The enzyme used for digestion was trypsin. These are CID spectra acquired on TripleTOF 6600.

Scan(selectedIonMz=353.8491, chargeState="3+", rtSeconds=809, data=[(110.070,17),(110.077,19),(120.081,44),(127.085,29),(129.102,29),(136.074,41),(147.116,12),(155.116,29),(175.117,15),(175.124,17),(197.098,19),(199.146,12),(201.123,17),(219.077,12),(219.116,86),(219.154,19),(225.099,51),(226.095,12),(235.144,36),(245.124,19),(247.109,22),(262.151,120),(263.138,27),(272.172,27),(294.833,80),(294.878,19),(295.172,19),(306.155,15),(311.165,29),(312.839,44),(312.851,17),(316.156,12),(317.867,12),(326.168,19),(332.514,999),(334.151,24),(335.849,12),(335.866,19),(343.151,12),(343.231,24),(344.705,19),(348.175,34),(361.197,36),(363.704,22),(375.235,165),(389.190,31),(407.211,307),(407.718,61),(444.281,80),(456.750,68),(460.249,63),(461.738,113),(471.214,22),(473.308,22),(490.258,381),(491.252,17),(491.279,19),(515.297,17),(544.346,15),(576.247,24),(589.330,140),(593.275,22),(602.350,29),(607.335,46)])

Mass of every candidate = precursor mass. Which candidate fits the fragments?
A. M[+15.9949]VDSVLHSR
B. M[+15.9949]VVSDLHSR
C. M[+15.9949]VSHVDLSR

C

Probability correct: 99%
Fragment annotation:
- 110.07: immonium H
- 175.12: y1
- 219.12: a2
- 245.12: y2-NH3
- 247.11: b2
- 262.15: y2
- 295.17: y5++
- 332.51: precursor-CH4SO+++
- 334.15: b6-H2O++
- 343.15: b6++
- 348.18: precursor-NH3+++
- 363.70: y6++
- 375.24: y3
- 407.21: y7++
- 456.75: y8++
- 490.26: y4
- 589.33: y5